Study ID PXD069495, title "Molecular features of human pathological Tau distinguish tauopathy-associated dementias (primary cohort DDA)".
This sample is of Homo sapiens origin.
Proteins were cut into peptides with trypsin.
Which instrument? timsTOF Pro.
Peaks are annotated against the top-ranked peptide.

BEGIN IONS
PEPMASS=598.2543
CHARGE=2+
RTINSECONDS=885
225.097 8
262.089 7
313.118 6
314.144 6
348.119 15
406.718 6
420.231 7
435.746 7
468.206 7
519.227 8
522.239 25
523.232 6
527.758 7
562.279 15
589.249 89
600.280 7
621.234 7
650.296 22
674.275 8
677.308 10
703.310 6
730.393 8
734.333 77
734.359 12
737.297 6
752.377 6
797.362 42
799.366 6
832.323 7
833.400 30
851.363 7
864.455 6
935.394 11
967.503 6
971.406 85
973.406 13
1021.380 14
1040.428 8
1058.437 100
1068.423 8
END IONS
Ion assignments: 522.239 (y(4)); 650.296 (y(5)); 797.362 (y(6)); 971.406 (y(7)); 1058.437 (y(8)); 225.097 (b(2)); 674.275 (b(5)); 1021.380 (b(8)); 1040.428 (y(8)-H2O); 589.249 (precursor-H2O²⁺)
Top candidate: HSC[Propionamide]FQTMDR
Conf.: 0.99
Formula: C48H74N16O16S2
Calculated monoisotopic mass: 1194.4910 Da
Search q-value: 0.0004
Species: Homo sapiens
Neutral mass: 1194.494 Da
Specificity: one end was not made by the enzyme
Residues the ladder does not order: T6-D8